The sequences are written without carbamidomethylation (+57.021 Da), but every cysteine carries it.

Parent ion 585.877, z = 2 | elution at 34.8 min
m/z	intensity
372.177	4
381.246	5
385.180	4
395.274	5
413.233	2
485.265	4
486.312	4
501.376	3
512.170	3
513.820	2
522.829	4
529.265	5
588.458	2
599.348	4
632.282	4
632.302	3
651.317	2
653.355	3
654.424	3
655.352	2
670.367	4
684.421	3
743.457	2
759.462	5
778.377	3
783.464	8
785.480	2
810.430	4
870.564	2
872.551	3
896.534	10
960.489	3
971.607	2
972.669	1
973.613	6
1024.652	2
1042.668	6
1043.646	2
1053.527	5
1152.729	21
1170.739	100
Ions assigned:
- 501.376: y4
- 759.462: y6 +EE
- 872.551: y7 +L
- 971.607: y8 +V
- 486.312: y8++
- 1042.668: y9 +A
- 670.367: b6
- 783.464: b7 +I
- 896.534: b8 +I
- 1024.652: b9 +K
- 653.355: b6-NH3
First choice: KAVLEEIIKK
Match probability: 99%
Elemental formula: C54H99N13O15
Calculated monoisotopic mass: 1169.7384 Da
Matched intensity: 19%
Bonds covered: 8 of 9
Residues whose order the peaks leave open: none

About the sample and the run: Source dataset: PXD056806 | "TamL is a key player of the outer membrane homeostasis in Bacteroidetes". The sample comes from Flavobacterium johnsoniae. The sample: medium: CYE medium. Protease: trypsin. MS used: timsTOF Pro.